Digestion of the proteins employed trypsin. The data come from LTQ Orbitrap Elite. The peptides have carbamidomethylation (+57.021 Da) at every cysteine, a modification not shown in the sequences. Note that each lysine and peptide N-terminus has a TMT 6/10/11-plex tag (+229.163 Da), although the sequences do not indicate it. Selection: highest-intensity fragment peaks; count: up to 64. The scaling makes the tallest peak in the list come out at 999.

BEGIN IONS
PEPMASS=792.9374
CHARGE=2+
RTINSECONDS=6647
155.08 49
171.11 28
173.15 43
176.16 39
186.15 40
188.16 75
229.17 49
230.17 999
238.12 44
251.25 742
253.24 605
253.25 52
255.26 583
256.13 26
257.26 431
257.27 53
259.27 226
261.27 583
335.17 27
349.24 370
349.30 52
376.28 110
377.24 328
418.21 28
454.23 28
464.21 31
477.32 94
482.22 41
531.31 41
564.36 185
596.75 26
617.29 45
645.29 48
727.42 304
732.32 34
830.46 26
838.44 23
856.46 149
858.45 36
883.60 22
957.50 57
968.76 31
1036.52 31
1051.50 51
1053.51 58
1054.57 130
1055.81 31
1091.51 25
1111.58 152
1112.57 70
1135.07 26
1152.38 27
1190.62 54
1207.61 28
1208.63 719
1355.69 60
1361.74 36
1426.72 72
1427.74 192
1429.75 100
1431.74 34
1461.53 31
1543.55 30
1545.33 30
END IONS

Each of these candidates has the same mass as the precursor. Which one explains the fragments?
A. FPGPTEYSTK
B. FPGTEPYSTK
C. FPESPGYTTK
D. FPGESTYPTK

Pick A, FPGPTEYSTK. b and y ions matched in the spectrum: 12 for A, 10 for B, 5 for C and 7 for D.

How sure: confident, 99%
Fragment assignments:
230.17	cleaved tag
238.12	internal GPT-H2O
256.13	internal GPT
349.24	a1
376.28	y1
377.24	b1
477.32	y2
482.22	internal PGPTE
531.31	b3
564.36	y3
645.29	internal PGPTEY
727.42	y4
830.46	a6
838.44	y5-H2O
856.46	y5
858.45	b6
957.50	y6
1054.57	y7
1111.58	y8
1190.62	y9-H2O
1208.63	y9